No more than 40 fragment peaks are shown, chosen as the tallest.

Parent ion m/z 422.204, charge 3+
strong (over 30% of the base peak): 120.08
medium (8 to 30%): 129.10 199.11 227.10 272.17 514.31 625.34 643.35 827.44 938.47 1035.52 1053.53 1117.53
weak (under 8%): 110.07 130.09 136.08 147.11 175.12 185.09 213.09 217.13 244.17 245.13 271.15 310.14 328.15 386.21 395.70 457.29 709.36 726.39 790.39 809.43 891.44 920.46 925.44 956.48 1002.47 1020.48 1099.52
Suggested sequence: FPETM[Oxidation]EGGRPK
Confidence: confident, 99%
Modifications: oxidation on M5
Monoisotopic mass: 1263.5918 Da
Matched intensity: 80%
Measured neutral mass: 1263.590 Da
Fragment matches: 120.08 is imm(F); 514.31 is y5; 1053.53 is y10-CH4SO; 199.11 is int(PE-CO); 227.10 is int(PE); 643.35 is y6; 129.10 is y1-H2O; 827.44 is y8-CH4SO; 625.34 is y6-H2O; 1117.53 is y10; 891.44 is y8; 457.29 is y4; 328.15 is int(PET); 956.48 is y9-CH4SO; 726.39 is y7-CH4SO; 244.17 is y2; 271.15 is int(GGR); 217.13 is a2; 147.11 is y1; 1099.52 is y10-H2O; 1002.47 is y9-H2O; 395.70 is y7²⁺; 1020.48 is y9; 130.09 is y1-NH3; 310.14 is int(PET-H2O); 245.13 is b2; 790.39 is y7

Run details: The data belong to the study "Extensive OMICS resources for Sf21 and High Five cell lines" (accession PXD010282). Species listed for the study: Spodoptera frugiperda and Trichoplusia ni. Sample details: strain: Sf21; material: cells; extract: tryptic peptides, high pH reversed-phase prefractionated; method: MaxQuant Andromeda peak list, HCD FTMS. The digesting enzyme was trypsin. Fragment m/z values are singly charged equivalents where a charge could be assigned, and as recorded otherwise.